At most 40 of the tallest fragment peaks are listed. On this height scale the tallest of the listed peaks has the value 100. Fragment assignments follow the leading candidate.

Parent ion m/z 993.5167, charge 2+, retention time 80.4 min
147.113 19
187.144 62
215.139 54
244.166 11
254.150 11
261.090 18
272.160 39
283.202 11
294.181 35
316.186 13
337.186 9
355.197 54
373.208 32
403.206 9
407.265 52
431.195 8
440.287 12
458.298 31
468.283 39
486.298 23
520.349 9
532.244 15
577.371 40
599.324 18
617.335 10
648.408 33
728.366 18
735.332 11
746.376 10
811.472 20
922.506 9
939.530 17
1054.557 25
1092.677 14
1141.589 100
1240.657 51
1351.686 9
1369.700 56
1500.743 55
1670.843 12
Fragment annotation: y1 147.113, y2 294.181, y3 407.265, y4 520.349, y5 577.371, y6 648.408, y7 811.472, y8 939.530, y9 1054.557, y10 1141.589, y11 1240.657, y12 1369.700, y13 1500.743, y15 1670.843, b2 215.139, b3 316.186, b4 373.208, b6 617.335, b7 746.376, y8-NH3 922.506, y12-H2O 1351.686, b4-H2O 355.197, b5-H2O 468.283, b6-H2O 599.324, b7-H2O 728.366, a2 187.144, internal LTG-H2O 254.150, internal ME 261.090, internal LTG 272.160, internal GLME 431.195
Peptide: TLTGLMEVSDQYAGILFK
Estimated confidence: very high
Modifications: none | Elemental formula: C90H144N20O28S | Intensity explained: 86% | Cleavages seen: 16 of 17 | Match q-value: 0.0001 | From protein: Vitellogenin (PSYICH_LOCUS4159, A0A9P0GA57) | Neutral mass: 1985.019 Da | Stretches of unproven order: T1-L2

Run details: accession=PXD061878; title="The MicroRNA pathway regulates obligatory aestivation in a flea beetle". Sample origin: Psylliodes chrysocephalus. Sample conditions: material: whole body, adult females (pool of 4). Enzymatic digestion was performed using trypsin. Spectra were acquired by HCD fragmentation; the instrument was Q Exactive.